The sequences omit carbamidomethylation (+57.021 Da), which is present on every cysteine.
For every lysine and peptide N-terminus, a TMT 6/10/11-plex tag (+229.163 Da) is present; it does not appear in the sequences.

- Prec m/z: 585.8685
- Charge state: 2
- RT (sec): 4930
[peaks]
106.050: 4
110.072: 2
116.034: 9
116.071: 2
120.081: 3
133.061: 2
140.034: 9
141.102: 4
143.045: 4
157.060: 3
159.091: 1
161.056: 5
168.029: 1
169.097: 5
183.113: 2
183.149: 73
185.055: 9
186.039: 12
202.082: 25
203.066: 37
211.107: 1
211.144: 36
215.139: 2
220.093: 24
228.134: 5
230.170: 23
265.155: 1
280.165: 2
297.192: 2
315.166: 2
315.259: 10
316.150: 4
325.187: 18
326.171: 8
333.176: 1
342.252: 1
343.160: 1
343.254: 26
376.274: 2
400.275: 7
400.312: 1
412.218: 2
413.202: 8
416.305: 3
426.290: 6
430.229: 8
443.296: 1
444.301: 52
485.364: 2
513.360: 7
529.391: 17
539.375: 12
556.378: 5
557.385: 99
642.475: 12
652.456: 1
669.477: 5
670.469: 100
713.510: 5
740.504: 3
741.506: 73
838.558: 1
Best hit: LTLLAPLNS
Certainty: confident
Formula: C51[13C]4H96N11[15N]O15; Share of listed intensity explained: 86%; Cleavages seen: 8 of 8; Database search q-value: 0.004; Observed mass: 1169.722 Da; Cleavage: one end was not made by the enzyme; Order taken from the database: none
Assignments: 106.050 -> y1, 141.102 -> internal AP-CO, 169.097 -> internal AP, 183.149 -> internal PL-CO, 202.082 -> y2-H2O, 203.066 -> y2-NH3, 211.144 -> internal PL, 215.139 -> internal TL, 220.093 -> y2, 228.134 -> internal LN, 230.170 -> cleaved tag, 315.166 -> y3-H2O, 315.259 -> a1, 316.150 -> y3-NH3, 325.187 -> internal PLN, 333.176 -> y3, 343.254 -> b1, 412.218 -> y4-H2O, 413.202 -> y4-NH3, 416.305 -> a2, 426.290 -> b2-H2O, 430.229 -> y4, 444.301 -> b2, 529.391 -> a3, 539.375 -> b3-H2O, 557.385 -> b3, 642.475 -> a4, 652.456 -> b4-H2O, 670.469 -> b4, 713.510 -> a5, 741.506 -> b5, 838.558 -> b6

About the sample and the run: The material is from Homo sapiens. Lenticule stroma pooled, SDT lysis, FASP trypsin digestion, TMT labelling (6 channels), high-pH reversed-phase fractionation; nano-LC C18, Q Exactive positive mode, data-dependent top-10 HCD. Protein cleavage by trypsin. Instrument and fragmentation method: Q Exactive, HCD.